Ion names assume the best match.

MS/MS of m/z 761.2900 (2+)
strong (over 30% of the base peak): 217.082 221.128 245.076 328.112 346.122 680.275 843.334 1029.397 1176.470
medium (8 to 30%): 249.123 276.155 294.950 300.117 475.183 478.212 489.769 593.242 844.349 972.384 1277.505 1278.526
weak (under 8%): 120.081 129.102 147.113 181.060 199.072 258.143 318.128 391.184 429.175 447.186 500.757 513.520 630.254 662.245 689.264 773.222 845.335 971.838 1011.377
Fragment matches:
120.081  F immonium
129.102  y1-H2O+
147.113  y1+
217.082  a2+
221.128  int TF-CO
245.076  b2+
249.123  int TF
258.143  y2-H2O+
276.155  y2+
318.128  a3+
328.112  b3-H2O+
346.122  b3+
391.184  y3+
475.183  b4-H2O+
478.212  y4+
593.242  y5+
630.254  y11-H2O++
680.275  y6+
843.334  y7+
972.384  y8+
1011.377  y9-H2O+
1029.397  y9+
1176.470  y10+
1277.505  y11+
Proposed sequence: DETFGEYSDSDEK, 90%
Modified residues: none
Elemental formula: C63H88N14O30
Calculated monoisotopic mass: 1520.5791 Da
Backbone bonds with an ion: 11 of 12
Protein's organism: Homo sapiens

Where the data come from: Derived from Homo sapiens. Protease used: trypsin. Method used for fragmentation: HCD.